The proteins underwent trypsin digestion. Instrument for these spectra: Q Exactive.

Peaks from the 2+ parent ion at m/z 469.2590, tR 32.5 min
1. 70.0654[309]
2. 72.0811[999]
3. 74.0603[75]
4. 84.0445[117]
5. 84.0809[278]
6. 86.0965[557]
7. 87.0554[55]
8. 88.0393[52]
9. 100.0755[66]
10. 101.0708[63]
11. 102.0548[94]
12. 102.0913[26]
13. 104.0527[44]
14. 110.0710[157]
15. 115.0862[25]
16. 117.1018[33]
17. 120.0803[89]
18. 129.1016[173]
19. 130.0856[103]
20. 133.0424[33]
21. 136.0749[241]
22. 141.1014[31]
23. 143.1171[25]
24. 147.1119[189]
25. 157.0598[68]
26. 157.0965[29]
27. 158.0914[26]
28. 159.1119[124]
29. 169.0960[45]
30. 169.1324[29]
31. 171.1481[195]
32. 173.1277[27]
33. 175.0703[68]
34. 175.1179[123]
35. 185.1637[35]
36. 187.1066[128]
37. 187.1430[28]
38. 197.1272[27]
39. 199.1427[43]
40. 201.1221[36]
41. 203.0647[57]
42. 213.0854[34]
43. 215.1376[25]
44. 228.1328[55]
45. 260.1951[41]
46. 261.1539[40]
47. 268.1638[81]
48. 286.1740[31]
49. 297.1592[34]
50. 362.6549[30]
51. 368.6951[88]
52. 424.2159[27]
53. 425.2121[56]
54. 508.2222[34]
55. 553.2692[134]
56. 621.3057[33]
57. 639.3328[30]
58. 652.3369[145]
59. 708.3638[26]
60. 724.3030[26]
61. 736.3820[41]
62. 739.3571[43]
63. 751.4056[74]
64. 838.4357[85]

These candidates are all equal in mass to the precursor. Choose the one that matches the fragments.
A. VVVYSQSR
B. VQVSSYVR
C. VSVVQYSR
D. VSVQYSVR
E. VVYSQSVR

Answer: C
Series b and y, matched ions: 3 for A, 3 for B, 8 for C, 6 for D and 3 for E.

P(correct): 0.99
What each peak is: y1 175.1179, y3 425.2121, y4 553.2692, y5 652.3369, y6 751.4056, y7 838.4357, b2 187.1066, b3 286.1740, y1-NH3 158.0914, b2-H2O 169.0960, b3-H2O 268.1638, a2 159.1119, V immonium 72.0811, Q-NH3 immonium 84.0445, Q immonium 101.0708, Y immonium 136.0749